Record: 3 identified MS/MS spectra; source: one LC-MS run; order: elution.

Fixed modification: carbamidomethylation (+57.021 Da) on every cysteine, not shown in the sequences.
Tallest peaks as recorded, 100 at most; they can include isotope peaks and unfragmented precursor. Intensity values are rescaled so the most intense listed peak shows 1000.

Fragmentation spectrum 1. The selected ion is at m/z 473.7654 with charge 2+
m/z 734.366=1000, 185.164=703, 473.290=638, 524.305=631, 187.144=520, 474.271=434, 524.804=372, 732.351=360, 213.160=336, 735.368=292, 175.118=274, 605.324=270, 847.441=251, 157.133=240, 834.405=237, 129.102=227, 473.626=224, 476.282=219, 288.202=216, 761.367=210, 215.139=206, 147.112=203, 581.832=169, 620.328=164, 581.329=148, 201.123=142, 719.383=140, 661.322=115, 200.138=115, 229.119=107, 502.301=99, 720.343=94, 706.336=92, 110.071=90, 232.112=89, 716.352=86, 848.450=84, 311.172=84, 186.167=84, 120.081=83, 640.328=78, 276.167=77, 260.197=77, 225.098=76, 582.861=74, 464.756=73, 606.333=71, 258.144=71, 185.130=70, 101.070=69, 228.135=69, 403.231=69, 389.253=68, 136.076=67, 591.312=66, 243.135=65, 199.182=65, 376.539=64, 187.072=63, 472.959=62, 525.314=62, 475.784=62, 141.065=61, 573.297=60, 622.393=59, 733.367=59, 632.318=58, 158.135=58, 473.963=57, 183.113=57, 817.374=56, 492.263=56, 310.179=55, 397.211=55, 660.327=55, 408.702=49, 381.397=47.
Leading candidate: VLEESITR (high)
Monoisotopic mass: 945.5131 Da | Precursor error: +3.3 ppm | Precursor neutral mass: 945.516 Da
Explained peaks: 175.118 y1; 185.164 a2; 186.167 a2 M+1; 213.160 b2; 276.167 y2; 389.253 y3; 464.756 prec-H2O++; 476.282 y4; 605.324 y5; 716.352 y6-H2O; 734.366 y6; 735.368 y6 M+1; 847.441 y7; 848.450 y7 M+1

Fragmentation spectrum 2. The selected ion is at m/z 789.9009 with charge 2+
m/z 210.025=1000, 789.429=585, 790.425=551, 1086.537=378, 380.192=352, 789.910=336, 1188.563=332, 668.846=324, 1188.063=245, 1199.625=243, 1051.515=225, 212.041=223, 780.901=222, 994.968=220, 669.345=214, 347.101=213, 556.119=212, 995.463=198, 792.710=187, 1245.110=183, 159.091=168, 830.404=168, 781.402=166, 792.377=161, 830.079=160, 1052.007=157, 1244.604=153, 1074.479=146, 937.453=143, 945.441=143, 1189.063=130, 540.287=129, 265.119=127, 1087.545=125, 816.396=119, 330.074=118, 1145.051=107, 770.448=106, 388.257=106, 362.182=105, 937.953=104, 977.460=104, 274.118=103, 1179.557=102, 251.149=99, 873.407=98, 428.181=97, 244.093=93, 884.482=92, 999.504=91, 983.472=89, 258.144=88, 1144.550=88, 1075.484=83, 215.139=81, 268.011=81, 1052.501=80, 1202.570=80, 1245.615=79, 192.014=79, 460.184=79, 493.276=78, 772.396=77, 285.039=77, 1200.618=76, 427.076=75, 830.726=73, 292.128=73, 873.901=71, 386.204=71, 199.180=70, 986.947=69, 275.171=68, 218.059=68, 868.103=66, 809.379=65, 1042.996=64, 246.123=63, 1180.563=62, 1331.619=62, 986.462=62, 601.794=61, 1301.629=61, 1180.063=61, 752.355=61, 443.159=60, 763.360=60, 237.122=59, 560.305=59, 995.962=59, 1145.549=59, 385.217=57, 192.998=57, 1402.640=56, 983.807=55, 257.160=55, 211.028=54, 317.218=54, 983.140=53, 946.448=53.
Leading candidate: ELHLSDNPLGDAGLK (high)
Monoisotopic mass: 1577.8049 Da | Precursor error: -11.2 ppm | Source protein: Ribonuclease inhibitor (Rnh1, A0A061IDQ0) | Position in protein: 150-164 | Precursor neutral mass: 1577.787 Da
Explained peaks: 215.139 a2; 244.093 GDA internal; 317.218 y3; 362.182 b3-H2O; 380.192 b3; 388.257 y4; 493.276 b4; 560.305 y6; 668.846 y13++; 669.345 y13++ M+1; 770.448 y8; 780.901 prec-H2O++; 781.402 prec-H2O++ M+1; 789.910 prec++; 809.379 b7; 884.482 y9; 999.504 y10; 1086.537 y11; 1087.545 y11 M+1; 1199.625 y12; 1200.618 y12 M+1; 1244.604 b12-H2O; 1245.615 b12-H2O M+1; 1301.629 b13-H2O

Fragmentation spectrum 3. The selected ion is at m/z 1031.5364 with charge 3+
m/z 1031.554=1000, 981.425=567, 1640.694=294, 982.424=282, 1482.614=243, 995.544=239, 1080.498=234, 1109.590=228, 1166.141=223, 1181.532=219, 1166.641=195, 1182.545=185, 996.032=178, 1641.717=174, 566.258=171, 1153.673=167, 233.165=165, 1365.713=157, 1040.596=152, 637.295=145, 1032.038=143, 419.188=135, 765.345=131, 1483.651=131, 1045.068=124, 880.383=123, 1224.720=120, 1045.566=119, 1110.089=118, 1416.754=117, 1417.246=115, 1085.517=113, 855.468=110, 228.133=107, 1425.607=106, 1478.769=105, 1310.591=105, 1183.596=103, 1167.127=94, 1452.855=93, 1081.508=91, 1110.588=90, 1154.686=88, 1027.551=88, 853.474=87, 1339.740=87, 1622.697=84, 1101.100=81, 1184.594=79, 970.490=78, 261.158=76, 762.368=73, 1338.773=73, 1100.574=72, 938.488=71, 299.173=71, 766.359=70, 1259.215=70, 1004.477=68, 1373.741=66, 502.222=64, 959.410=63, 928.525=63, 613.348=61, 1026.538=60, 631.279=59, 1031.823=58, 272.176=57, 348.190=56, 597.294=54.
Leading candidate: LFSGDELLEVNGINLLGENHQDVVNILK (high)
Monoisotopic mass: 3091.6190 Da | Precursor error: -10.2 ppm | Source protein: Multiple PDZ domain protein (Mpdz, A0A8C2N0K3) | Position in protein: 593-620 | Precursor neutral mass: 3091.587 Da
Explained peaks: 233.165 a2; 261.158 b2; 348.190 b3; 502.222 b5-H2O; 631.279 b6-H2O; 762.368 b7; 853.474 y15++; 995.544 y18++; 1004.477 b9; 1045.068 y19++; 1045.566 y19++ M+1; 1100.574 y20-H2O++; 1101.100 y20-NH3++; 1109.590 y20++; 1110.089 y20++ M+1; 1110.588 y20++ M+2; 1166.141 y21++; 1166.641 y21++ M+1; 1365.713 y12; 1416.754 y26++; 1417.246 y26++ M+1; 1478.769 y13
Apparently also in the isolation window: VKLQELESLIANLGTGDETVTDQAFEDR [z=3] - 419.188 y3; 566.258 y4; 637.295 y5; 880.383 y7; 981.425 y8; 1040.596 b9; 1080.498 y9; 1153.673 b10; 1224.720 b11; 1310.591 y11; 1425.607 y12; 1640.694 y15

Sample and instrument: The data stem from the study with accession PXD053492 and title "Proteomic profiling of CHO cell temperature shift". Origin (species): Cricetulus griseus. Experimental condition: strain: CHO-K1 (monoclonal antibody producing); material: cells; medium: SFM-II; treatment: temperature shift to 31 °C. Proteolysis: trypsin. Precursors were fragmented using HCD; instrument: Orbitrap Eclipse.